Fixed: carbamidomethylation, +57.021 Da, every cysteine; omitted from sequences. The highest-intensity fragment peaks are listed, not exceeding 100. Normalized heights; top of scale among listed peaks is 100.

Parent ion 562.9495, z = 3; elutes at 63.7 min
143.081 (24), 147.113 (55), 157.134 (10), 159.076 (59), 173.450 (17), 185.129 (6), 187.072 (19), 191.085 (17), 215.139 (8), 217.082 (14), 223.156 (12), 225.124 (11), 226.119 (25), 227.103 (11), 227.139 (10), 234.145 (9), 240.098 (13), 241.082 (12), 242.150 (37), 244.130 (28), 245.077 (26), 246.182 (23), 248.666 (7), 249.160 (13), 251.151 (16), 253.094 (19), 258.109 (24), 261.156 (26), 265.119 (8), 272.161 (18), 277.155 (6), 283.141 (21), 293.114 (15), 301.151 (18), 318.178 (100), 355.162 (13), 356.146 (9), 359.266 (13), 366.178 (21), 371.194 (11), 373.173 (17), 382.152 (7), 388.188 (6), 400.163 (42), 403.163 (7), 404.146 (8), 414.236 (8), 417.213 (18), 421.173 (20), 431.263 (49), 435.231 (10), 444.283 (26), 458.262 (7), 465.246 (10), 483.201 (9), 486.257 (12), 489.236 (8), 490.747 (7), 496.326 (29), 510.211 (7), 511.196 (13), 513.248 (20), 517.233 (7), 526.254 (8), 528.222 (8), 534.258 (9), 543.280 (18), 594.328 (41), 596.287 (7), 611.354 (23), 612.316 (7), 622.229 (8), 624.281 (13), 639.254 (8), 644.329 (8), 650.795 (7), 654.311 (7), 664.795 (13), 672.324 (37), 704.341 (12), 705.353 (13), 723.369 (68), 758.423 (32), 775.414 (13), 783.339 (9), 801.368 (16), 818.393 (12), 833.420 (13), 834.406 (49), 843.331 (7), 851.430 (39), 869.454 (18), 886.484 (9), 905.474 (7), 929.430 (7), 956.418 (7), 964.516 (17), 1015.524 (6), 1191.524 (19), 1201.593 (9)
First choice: KDELGEEQFDHIVK
Estimated confidence: 0.50
Lower-ranked matches: KDEIGEEQFDHIVK, 0.50
Leucine and isoleucine cannot be told apart here.
Precursor neutral mass: 1685.827 Da
Annotated peaks for the leading candidate:
- y1, 147.113
- b2-H2O, 226.119
- b2-NH3, 227.103
- b2, 244.130
- y2, 246.182
- y4++, 248.666
- b3-H2O, 355.162
- b3-NH3, 356.146
- y3, 359.266
- internal DHI, 366.178
- b3, 373.173
- internal FDH, 400.163
- y7-NH3++, 435.231
- a4, 458.262
- internal DHIV, 465.246
- b4, 486.257
- y4, 496.326
- internal FDHI, 513.248
- b5-NH3, 526.254
- internal QFDH, 528.222
- b5, 543.280
- y5-NH3, 594.328
- y5, 611.354
- a6, 644.329
- b6-H2O, 654.311
- b11++, 664.795
- b6, 672.324
- y6, 758.423
- b7, 801.368
- y7-NH3, 869.454
- y7, 886.484
- b8, 929.430
- y8, 1015.524
- b10, 1191.524
- y10, 1201.593
Apparently also in the isolation window: SALQEYIGNK (2+, m/z 561.79): b2 159.076, y2 261.156, b3 272.161, y3 318.178, y4 431.263, y6 723.369, y7 851.430, y8 964.516

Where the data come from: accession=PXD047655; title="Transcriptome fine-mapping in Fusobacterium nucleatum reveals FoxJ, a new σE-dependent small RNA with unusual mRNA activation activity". The biological source of the sample is Fusobacterium nucleatum subsp. nucleatum ATCC 23726. Recorded for this sample: strain: ATCC 23726; material: cells; genome: NZ_CP028109.1. Enzyme used for proteolysis: trypsin. The fragmentation method was HCD, and the measurements were made on Orbitrap Fusion.